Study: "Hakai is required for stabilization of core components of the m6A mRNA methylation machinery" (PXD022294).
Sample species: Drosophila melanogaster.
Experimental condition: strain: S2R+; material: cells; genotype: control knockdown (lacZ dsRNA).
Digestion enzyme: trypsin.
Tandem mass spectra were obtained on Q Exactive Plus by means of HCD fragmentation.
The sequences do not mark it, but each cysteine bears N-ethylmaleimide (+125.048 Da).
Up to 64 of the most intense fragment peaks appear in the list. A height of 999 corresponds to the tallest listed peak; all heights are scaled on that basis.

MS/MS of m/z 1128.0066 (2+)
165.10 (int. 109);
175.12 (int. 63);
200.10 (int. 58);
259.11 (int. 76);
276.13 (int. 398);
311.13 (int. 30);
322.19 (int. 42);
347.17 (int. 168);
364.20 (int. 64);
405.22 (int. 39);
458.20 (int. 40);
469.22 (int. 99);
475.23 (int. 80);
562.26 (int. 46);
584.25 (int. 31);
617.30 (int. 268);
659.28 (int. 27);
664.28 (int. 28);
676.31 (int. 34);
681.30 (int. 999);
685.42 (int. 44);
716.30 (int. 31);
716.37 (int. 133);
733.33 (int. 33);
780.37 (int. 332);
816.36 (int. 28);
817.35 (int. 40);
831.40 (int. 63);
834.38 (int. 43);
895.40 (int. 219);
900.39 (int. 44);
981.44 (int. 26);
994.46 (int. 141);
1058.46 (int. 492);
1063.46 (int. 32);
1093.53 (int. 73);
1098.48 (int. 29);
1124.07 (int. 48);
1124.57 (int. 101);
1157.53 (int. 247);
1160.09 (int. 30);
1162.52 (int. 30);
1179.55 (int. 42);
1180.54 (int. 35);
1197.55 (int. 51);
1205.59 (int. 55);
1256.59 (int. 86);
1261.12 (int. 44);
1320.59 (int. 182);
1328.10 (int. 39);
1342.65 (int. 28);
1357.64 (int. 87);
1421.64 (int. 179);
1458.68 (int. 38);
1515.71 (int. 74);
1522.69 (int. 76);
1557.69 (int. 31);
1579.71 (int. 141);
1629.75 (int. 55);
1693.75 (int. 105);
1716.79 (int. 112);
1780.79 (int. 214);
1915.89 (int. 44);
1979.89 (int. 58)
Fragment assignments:
175.12  y1
322.19  y2
469.22  y3
584.25  y4
681.30  y5
780.37  y6
895.40  y7
1058.46  y8
1157.53  y9
1320.59  y10
1421.64  y11
1522.69  y12
1579.71  y13
1693.75  y14
1780.79  y15
1979.89  y17
276.13  b2
347.17  b3
475.23  b4
562.26  b5
676.31  b6
733.33  b7
834.38  b8
1098.48  b10
1197.55  b11
405.22  y3-CH4SO
617.30  y5-CH4SO
664.28  y5-NH3
716.37  y6-CH4SO
831.40  y7-CH4SO
994.46  y8-CH4SO
1093.53  y9-CH4SO
1256.59  y10-CH4SO
1357.64  y11-CH4SO
1458.68  y12-CH4SO
1515.71  y13-CH4SO
1629.75  y14-CH4SO
1716.79  y15-CH4SO
1915.89  y17-CH4SO
981.44  y17-H2O^2
259.11  b2-NH3
458.20  b4-NH3
659.28  b6-NH3
716.30  b7-NH3
816.36  b8-H2O
817.35  b8-NH3
1179.55  b11-H2O
1180.54  b11-NH3
1557.69  b14-NH3
200.10  int. QA
Leading candidate: FQAQSNGTTYVYDVPDM[+15.9949]FR (very strong, 99%)
Elemental formula: C100H143N25O33S; Theoretical neutral mass: 2254.0001 Da; Precursor mass error: -0.6 ppm; Backbone bonds with an ion: 17 of 18; Measured neutral mass: 2253.999 Da; Stretches of unproven order: F1-Q2